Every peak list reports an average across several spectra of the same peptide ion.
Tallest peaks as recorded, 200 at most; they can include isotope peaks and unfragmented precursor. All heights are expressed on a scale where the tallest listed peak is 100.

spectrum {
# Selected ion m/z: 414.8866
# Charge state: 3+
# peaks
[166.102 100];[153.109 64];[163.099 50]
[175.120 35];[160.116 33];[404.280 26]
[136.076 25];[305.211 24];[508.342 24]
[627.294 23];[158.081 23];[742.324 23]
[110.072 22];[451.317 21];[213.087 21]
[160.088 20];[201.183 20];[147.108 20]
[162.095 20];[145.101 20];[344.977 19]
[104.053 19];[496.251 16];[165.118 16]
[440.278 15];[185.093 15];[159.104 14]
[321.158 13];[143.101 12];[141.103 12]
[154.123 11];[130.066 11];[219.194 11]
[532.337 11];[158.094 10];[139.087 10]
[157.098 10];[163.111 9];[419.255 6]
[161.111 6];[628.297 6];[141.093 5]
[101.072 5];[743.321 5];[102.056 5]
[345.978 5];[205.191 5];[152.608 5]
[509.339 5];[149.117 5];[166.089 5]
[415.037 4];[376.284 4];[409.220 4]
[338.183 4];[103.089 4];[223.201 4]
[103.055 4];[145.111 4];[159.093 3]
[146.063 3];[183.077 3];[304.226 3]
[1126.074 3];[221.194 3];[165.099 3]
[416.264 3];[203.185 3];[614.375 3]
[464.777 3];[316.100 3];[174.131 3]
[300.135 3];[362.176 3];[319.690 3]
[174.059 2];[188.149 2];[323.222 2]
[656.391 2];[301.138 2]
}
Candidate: [iTRAQ8plex]-VPDMSAYR
Confidence: very strong
Modifications: an iTRAQ 8-plex tag on the N-terminus; Formula: C47[13C]7H87N14[15N]O16S; Backbone bonds with an ion: 7 of 7
Matched peaks: imm(M) = 104.053; imm(Y) = 136.076; y(1)-NH3 = 158.094; y(1) = 175.120; tag ion = 305.211; y(2)-NH3 = 321.158; y(2) = 338.183; a(1) = 376.284; b(1) = 404.280; y(3) = 409.220; y(4) = 496.251; y(5) = 627.294; y(5) 13C = 628.297; y(6) = 742.324; y(6) 13C = 743.321

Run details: The sample originates from Escherichia coli. Fragmentation was done with HCD.